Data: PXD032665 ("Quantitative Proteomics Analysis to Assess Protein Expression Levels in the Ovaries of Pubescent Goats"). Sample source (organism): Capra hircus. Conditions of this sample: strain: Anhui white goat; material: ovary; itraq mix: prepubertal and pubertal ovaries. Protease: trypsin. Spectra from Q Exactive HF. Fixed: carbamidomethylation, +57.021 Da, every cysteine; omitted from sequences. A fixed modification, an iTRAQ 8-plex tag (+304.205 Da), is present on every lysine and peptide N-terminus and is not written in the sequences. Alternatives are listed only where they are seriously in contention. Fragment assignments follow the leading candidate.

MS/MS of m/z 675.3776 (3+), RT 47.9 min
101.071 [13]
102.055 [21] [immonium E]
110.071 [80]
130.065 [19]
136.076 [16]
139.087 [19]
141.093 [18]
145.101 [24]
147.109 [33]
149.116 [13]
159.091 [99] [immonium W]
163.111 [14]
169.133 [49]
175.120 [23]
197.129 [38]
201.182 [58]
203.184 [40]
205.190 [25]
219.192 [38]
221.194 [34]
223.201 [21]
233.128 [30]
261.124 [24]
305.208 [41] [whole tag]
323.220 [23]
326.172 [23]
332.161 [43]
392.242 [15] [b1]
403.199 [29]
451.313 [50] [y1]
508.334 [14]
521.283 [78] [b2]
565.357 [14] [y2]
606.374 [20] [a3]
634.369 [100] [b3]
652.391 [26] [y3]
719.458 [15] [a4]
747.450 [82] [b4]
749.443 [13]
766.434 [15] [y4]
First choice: SELLPVEWNSNK
How sure: 99%
Other contenders: none in contention
Chemical formula: C77[13C]14H146N22[15N]2O27 | Calculated monoisotopic mass: 2023.1200 Da | Bond coverage: 8 of 11 | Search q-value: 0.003 | Observed mass: 2023.111 Da | Order not fixed by the main ion series: P5-W8